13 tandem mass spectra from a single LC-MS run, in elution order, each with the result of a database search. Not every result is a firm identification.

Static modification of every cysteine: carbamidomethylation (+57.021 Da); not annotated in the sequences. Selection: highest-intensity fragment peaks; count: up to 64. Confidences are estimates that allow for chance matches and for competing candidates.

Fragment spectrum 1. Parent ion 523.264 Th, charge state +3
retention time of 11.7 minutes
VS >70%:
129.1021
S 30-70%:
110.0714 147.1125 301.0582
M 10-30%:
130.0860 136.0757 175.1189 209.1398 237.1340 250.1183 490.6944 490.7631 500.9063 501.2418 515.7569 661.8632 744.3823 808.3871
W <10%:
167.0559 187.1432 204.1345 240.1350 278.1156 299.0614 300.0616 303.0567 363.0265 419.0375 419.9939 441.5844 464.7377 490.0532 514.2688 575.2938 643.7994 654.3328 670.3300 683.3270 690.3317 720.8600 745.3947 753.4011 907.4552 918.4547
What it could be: no reliable match
Precursor neutral mass: 1566.770 Da

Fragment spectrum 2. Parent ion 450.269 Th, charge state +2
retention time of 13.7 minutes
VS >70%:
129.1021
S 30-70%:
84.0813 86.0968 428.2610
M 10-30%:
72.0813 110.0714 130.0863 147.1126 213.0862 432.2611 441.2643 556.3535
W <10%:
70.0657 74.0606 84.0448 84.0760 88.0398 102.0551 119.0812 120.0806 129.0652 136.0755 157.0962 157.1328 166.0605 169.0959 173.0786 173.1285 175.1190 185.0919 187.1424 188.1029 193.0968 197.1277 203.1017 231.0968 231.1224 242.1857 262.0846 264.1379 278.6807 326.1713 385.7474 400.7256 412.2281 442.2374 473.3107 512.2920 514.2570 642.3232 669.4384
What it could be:
#1 ETIKPVGR (confidence 85%)
Modified residues: none | Backbone bonds with an ion: 5 of 7 | Precursor neutral mass: 898.523 Da | Order not shown by the fragments: P5-G7
Annotated peaks:
129.1021 int. VG-CO
428.2610 y4
84.0813 Imm-K-NH3
86.0968 Imm-L/I
441.2643 p-H2O 2+
556.3535 y5
72.0813 Imm-V
213.0862 b2-H2O
70.0657 Imm-P
175.1190 y1
278.6807 y5 2+
102.0551 a1
84.0448 Imm-E-H2O
74.0606 Imm-T
231.0968 b2
203.1017 a2
385.7474 y7 2+
242.1857 int. IK
669.4384 y6
197.1277 int. PV
157.0962 int. VG
326.1713 b3-H2O

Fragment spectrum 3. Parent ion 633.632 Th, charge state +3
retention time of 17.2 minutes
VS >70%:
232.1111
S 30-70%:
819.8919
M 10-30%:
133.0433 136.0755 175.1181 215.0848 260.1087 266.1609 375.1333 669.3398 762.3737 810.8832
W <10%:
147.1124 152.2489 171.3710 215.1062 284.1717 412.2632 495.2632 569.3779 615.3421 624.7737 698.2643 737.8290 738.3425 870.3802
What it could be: unknown
Precursor neutral mass: 1897.874 Da

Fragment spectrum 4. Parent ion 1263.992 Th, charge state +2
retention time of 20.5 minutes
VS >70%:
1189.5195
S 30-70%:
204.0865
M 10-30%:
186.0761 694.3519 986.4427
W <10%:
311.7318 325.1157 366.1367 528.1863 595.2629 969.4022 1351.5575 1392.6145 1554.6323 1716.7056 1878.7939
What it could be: no peptide assigned
Precursor neutral mass: 2525.969 Da

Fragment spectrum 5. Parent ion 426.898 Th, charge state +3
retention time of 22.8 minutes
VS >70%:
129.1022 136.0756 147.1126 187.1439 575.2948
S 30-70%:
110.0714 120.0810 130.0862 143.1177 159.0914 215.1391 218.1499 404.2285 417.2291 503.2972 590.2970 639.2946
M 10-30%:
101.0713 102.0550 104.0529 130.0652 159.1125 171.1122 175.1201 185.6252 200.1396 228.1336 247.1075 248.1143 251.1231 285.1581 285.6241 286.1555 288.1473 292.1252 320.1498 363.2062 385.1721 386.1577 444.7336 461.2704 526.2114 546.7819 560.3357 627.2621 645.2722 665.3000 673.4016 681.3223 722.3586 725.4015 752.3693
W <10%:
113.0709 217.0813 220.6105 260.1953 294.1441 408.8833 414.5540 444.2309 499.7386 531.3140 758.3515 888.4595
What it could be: no reliable match
Precursor neutral mass: 1277.672 Da

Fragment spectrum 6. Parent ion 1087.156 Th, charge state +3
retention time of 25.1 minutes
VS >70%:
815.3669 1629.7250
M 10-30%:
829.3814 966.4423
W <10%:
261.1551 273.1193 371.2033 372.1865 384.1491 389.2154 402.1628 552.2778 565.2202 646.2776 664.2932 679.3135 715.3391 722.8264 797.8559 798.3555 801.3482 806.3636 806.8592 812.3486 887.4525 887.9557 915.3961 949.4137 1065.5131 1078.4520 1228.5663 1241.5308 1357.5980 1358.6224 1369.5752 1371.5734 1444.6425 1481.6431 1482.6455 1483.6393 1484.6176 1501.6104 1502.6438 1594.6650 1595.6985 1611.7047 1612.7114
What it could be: no peptide assigned
Precursor neutral mass: 3258.446 Da

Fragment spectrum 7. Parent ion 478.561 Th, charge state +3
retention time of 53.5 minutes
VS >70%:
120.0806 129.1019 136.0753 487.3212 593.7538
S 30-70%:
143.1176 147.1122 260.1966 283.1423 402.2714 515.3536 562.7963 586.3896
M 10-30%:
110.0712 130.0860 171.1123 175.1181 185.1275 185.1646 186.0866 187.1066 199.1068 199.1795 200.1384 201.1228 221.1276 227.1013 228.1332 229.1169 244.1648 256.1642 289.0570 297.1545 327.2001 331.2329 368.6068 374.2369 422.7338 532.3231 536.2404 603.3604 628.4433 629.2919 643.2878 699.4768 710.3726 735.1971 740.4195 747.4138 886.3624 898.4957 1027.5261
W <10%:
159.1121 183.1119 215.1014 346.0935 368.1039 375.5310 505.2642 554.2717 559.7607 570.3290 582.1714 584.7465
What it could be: no reliable match
Precursor neutral mass: 1432.661 Da

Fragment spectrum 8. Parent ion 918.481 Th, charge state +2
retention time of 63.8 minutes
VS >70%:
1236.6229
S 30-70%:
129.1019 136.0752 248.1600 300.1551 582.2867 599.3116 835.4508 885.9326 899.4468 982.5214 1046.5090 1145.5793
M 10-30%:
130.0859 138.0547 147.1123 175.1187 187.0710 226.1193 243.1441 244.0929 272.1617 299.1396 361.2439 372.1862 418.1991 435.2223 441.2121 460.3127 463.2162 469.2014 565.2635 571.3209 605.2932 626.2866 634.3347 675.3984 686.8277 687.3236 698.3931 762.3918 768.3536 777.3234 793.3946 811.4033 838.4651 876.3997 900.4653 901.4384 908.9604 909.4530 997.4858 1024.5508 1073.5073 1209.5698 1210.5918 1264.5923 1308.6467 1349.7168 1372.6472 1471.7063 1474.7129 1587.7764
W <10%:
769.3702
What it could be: no peptide assigned
Precursor neutral mass: 1834.947 Da
Seems to contain ions of: GELYYYFHQQLM(ox)AR [z=2] - y1 175.1187, b2 187.0710, b3 300.1551, b4 463.2162, b5 626.2866, y5 634.3347, y6 762.3918, y7 899.4468, y10 1372.6472

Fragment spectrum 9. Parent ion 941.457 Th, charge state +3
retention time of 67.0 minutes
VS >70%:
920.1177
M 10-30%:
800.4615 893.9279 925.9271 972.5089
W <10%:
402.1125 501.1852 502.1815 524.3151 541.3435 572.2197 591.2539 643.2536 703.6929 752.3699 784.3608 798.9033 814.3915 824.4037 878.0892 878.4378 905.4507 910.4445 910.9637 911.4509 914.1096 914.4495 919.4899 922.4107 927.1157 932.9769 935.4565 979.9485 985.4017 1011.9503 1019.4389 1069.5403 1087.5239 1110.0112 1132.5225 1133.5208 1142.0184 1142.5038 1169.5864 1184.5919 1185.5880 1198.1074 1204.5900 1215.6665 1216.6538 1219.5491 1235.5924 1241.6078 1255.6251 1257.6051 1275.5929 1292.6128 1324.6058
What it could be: not identified
Precursor neutral mass: 2821.349 Da

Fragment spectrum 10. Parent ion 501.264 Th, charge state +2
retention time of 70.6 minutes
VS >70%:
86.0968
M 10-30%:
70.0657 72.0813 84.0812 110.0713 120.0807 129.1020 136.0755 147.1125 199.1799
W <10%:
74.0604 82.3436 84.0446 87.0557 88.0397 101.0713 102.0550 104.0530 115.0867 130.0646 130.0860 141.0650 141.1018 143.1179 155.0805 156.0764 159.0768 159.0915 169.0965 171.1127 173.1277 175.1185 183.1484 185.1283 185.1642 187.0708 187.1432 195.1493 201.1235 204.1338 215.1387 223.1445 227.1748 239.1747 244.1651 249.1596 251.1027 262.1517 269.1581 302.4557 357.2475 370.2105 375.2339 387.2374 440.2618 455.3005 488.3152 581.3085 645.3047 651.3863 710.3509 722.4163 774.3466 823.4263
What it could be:
#1 KYERYSR (confidence 55%)
Precursor neutral mass: 1000.513 Da
Annotated peaks:
136.0755 Imm-Y
84.0812 Imm-K-NH3
175.1185 y1
710.3509 y5
262.1517 y2
84.0446 Imm-E-H2O
102.0550 Imm-E
581.3085 y4

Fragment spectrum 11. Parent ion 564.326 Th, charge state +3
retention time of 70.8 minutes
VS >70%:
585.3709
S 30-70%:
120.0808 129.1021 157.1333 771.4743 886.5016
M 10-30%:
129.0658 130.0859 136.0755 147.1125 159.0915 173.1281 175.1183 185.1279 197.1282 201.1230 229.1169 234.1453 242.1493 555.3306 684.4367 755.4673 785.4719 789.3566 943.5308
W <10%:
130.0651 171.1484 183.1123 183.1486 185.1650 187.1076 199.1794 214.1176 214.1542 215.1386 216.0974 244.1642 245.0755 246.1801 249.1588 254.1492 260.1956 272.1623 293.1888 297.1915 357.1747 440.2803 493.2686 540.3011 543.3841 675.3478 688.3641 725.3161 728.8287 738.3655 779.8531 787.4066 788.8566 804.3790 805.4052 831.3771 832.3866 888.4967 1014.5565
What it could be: no reliable match
Precursor neutral mass: 1689.956 Da
Seems to contain ions of: GALDSVPSILR [z=2] - b2 129.0658, y1 175.1183, b3 242.1493, b4 357.1747, y5 585.3709, y6 684.4367, y7 771.4743, y8 886.5016

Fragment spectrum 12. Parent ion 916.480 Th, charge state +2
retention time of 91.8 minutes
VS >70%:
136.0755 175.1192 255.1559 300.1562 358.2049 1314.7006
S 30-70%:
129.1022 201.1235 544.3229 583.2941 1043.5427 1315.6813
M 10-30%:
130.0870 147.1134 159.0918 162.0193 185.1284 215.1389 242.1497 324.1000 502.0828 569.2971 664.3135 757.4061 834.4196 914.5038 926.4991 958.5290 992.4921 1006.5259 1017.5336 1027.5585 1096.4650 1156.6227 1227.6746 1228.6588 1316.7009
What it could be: no confident match
Precursor neutral mass: 1830.945 Da
Seems to contain ions of: YCVQLSQIQAQISALEEQLQQIR [z=3] - y1 175.1192, b2 324.1000, y4 544.3229, b5 664.3135, y7 914.5038, b8 992.4921, y8 1043.5427, y10 1227.6746, y11 1314.7006

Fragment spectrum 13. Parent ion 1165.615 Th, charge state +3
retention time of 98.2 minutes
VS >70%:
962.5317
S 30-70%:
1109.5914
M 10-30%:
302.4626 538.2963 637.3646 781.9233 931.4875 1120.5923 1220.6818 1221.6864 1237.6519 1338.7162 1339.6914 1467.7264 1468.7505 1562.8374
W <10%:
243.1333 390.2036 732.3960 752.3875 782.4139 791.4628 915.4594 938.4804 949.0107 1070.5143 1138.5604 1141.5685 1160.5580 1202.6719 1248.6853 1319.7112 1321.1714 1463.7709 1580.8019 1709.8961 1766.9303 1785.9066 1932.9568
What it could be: unidentified
Precursor neutral mass: 3493.823 Da
Seems to contain ions of: SIIGLLQSHATVENVFGFLETQFPIDVSYLR [z=3] - y4 538.2963, y5 637.3646, y8 962.5317, y9 1109.5914, y10 1237.6519

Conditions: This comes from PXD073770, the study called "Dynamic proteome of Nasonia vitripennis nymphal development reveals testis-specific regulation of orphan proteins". Species: Nasonia vitripennis. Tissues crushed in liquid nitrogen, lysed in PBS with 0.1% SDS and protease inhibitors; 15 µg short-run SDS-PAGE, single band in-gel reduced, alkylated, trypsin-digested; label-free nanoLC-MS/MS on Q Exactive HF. Protein digestion was performed with trypsin. Tandem mass spectra were obtained on Q Exactive HF.